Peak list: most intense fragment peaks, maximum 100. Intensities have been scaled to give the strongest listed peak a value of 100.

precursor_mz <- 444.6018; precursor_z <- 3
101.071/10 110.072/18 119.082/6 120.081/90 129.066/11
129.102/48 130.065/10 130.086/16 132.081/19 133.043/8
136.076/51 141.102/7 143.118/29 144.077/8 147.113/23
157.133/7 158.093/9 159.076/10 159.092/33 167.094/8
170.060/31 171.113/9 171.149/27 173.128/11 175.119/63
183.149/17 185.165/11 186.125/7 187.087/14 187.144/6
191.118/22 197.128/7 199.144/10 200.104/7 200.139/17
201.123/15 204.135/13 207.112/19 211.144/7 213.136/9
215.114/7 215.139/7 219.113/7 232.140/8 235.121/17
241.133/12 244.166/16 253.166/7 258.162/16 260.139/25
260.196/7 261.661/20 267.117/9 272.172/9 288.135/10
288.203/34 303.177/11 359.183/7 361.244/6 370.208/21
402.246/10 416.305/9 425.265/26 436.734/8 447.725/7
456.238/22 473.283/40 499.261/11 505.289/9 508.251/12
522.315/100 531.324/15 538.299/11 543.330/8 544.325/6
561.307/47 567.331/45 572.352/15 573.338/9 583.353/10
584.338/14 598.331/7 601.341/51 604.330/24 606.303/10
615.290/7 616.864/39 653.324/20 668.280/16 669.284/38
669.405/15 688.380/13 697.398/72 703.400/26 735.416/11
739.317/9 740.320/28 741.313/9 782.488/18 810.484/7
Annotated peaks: imm. H (110.072), y(1)-NH3 (158.093), a(2) (171.149), y(1) (175.119), b(2) (199.144), y(3)++ (213.136), y(4)++ (261.661), y(2) (288.203), y(3) (425.265), internal LRDN (499.261), y(4)-NH3 (505.289), y(4) (522.315), y(9)++ (567.331), b(5) (583.353), y(10)++ (616.864), a(6) (669.405), b(6) (697.398), a(7) (782.488), b(7) (810.484)
Possible sequences:
1. VVLRDNIPHLR | confident
PTMs: none
Elemental formula: C59H102N20O15
Share of listed intensity explained: 29%
Protein's organism: Equus caballus
Order taken from the database: L3-D5

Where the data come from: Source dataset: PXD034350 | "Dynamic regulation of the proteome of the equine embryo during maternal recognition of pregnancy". Species sampled: Equus caballus. Experimental condition: material: embryo (conceptus). Protein digestion was performed with trypsin. Fragmentation was carried out by HCD, with Q Exactive HF as the instrument.